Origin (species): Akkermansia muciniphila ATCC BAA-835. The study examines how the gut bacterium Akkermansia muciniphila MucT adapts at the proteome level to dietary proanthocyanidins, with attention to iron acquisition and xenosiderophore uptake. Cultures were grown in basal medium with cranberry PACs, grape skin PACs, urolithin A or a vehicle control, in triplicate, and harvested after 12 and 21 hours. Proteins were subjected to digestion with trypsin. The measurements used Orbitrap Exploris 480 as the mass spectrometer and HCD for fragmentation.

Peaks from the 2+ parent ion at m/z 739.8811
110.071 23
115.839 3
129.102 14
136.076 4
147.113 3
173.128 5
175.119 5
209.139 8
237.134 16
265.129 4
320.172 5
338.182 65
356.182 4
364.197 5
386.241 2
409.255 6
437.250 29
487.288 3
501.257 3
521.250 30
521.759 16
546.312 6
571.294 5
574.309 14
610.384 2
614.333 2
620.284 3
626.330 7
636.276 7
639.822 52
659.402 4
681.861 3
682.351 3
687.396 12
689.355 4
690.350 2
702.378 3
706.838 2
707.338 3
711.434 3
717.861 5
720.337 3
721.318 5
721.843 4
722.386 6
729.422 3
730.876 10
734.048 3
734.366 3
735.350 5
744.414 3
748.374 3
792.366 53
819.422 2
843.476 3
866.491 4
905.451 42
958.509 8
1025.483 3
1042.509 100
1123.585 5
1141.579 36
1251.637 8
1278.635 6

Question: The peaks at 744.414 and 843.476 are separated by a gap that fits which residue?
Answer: Observed difference: 99.062. Matching residue: valine (V). Residue mass: 99.068.

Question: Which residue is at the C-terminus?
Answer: It is arginine (R).

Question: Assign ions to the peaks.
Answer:
mz,ion
175.12,y1
521.25,y5
636.28,y6
735.35,y7
792.37,y8
905.45,y9
1042.51,y10
521.76,y10^2+
1141.58,y11
571.29,y11^2+
1278.64,y12
639.82,y12^2+
689.36,y13^2+
338.18,b3
437.25,b4
574.31,b5
687.40,b6
744.41,b7
843.48,b8
958.51,b9
1025.48,y10-NH3
320.17,b3-H2O
173.13,a2
409.26,a4
546.31,a5
659.40,a6
730.88,precursor-H2O^2+
209.14,int. VH-CO
237.13,int. VH
110.07,H immonium

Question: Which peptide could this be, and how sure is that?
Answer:
1. TVHVHLGVDTGMGR: 99%